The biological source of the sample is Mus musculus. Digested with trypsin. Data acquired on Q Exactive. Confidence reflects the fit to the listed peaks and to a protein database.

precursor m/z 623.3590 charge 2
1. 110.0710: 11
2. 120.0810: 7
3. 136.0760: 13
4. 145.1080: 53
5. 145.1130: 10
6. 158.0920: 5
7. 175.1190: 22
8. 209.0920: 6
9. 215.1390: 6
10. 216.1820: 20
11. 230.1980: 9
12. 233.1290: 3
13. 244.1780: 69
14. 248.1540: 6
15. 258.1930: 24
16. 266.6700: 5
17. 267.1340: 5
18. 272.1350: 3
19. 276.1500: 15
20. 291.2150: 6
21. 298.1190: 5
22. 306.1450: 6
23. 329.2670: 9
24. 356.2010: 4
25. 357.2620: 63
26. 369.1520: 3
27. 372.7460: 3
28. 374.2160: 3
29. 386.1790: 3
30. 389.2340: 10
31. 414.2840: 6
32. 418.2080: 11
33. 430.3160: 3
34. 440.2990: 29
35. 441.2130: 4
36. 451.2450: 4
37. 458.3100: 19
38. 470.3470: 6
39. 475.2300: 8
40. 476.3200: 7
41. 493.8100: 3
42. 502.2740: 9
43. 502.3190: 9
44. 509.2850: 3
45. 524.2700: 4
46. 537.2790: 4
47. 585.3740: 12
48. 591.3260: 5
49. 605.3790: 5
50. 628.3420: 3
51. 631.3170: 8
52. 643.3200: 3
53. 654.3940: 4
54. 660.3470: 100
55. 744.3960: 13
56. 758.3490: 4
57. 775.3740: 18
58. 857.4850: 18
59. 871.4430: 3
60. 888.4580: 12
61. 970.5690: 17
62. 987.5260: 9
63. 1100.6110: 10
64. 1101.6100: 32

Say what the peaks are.
175.1190,y1
502.2740,y4
631.3170,y5
744.3960,y6
857.4850,y7
970.5690,y8
276.1500,b1
389.2340,b2
502.3190,b3
158.0920,y1-17
272.1350,y2-17
386.1790,y3-17
248.1540,a1
145.1080,intact tag

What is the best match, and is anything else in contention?
[iTRAQ4plex]-MILLEVNNR
Reliability: confident

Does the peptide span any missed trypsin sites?
None present.

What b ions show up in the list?
b1, b2 and b3.

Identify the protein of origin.
Actin-related protein 2/3 complex subunit 2 (Arpc2, Q9CVB6), residues 1 to 9.